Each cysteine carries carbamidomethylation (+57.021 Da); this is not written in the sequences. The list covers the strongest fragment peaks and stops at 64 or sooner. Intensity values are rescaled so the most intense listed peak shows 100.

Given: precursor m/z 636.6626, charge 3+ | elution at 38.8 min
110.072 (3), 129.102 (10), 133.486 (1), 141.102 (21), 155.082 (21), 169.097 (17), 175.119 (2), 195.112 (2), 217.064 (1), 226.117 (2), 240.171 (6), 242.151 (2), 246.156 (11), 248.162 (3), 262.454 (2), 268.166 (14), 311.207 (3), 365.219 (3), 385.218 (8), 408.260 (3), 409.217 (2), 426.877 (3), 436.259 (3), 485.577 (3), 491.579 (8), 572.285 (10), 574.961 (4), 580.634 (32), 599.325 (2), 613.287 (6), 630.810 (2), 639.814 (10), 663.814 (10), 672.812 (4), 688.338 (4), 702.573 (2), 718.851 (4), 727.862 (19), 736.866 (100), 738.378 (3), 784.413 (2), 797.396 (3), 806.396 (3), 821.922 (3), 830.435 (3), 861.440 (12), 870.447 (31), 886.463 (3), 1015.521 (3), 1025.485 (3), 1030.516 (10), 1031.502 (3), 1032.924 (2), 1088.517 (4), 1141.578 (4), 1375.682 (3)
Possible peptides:
#1 PAPGLPPHGQQAKEDHTK, high
Elemental formula: C83H130N26O26
Theoretical neutral mass: 1906.9650 Da
Bond coverage: 8 of 17
Protein: AT-rich interactive domain-containing protein 3B (ARID3B, Q8IVW6)
Taxon: Homo sapiens
Fragment assignments: immonium H at 110.072, y1-H2O at 129.102, a2 at 141.102, PG internal at 155.082, b2 at 169.097, PP internal at 195.112, APG internal at 226.117, y2 at 248.162, PGL internal at 268.166, PGLP internal at 365.219, y3 at 385.218, a5 at 408.260, b5 at 436.259, y16+++ at 580.634, y11-H2O++ at 630.810, y11++ at 639.814, y12++ at 688.338, y13-H2O++ at 727.862, y13++ at 736.866, y14-H2O++ at 784.413, y15++ at 821.922, y16-H2O++ at 861.440, y16++ at 870.447, y10 at 1141.578, y12 at 1375.682

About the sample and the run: Sample source (organism): Homo sapiens. Precursor fragmentation: HCD.